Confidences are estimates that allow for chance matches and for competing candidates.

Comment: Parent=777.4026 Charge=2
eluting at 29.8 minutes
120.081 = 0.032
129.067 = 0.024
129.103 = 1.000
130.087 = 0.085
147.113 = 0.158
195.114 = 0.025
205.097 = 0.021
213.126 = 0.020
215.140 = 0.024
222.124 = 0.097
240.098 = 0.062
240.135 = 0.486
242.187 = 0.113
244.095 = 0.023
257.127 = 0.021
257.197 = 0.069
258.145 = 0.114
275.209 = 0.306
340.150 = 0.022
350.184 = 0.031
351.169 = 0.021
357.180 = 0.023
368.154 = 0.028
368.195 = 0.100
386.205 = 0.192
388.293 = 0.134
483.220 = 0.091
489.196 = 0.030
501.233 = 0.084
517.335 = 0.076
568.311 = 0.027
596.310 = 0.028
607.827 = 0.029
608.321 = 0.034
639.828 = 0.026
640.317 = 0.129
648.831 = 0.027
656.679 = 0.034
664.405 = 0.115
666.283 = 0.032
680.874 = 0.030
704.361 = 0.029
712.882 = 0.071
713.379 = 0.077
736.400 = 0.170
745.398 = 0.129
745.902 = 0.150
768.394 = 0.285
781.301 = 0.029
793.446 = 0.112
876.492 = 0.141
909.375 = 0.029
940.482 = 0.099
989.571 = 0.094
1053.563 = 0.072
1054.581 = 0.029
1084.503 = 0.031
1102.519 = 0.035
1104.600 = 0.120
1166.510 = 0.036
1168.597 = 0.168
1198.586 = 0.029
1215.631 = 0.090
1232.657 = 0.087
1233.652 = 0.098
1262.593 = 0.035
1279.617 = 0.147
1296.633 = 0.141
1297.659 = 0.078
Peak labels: y1 at 147.113, y2 at 275.209, y3 at 388.293, y4 at 517.335, y5 at 664.405, y6 at 793.446, y7 at 940.482, y8 at 1053.563, y9 at 1168.597, y10++ at 648.831, y11++ at 712.882, b2 at 258.145, b3 at 386.205, b4 at 501.233, b9 at 1166.510, y1-H2O at 129.103, y1-NH3 at 130.087, y2-H2O at 257.197, y8-CH4SO at 989.571, y9-CH4SO at 1104.600, y10-CH4SO at 1232.657, y10-NH3 at 1279.617, y10-H2O++ at 639.828, y10-NH3++ at 640.317, y11-CH4SO++ at 680.874, y11-NH3++ at 704.361, b2-H2O at 240.135, b3-H2O at 368.195, b4-H2O at 483.220, b5-H2O at 596.310, prec-CH4SO++ at 745.398, prec-H2O++ at 768.394, internal IK at 242.187, internal QD at 244.095, internal QDL at 357.180, immonium F at 120.081, y11++ isotope at 713.379, prec-CH4SO++ isotope at 745.902, y10-CH4SO isotope at 1233.652
First choice: EKQDLM[Oxidation]EFEIKK
Match probability: 0.99
Modifications: oxidation on M6
Molecular formula: C68H112N16O23S
Theoretical neutral mass: 1552.7807 Da
Precursor mass error: +6.4 ppm
Backbone bonds with an ion: 11 of 11
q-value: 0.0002
Precursor neutral mass: 1552.791 Da

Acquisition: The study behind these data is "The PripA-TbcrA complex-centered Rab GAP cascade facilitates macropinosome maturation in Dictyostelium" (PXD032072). The sample is from Dictyostelium discoideum. The study identifies the PripA-TbcrA complex acting as a Rab GAP cascade during macropinosome maturation in Dictyostelium. Proteins bound to PripA-GFP were pulled down with anti-GFP beads, separated by SDS-PAGE, and each lane was cut into three slices for LC-MS/MS. Peptides were generated by digestion with trypsin. Tandem mass spectra were obtained on Q Exactive by means of HCD fragmentation.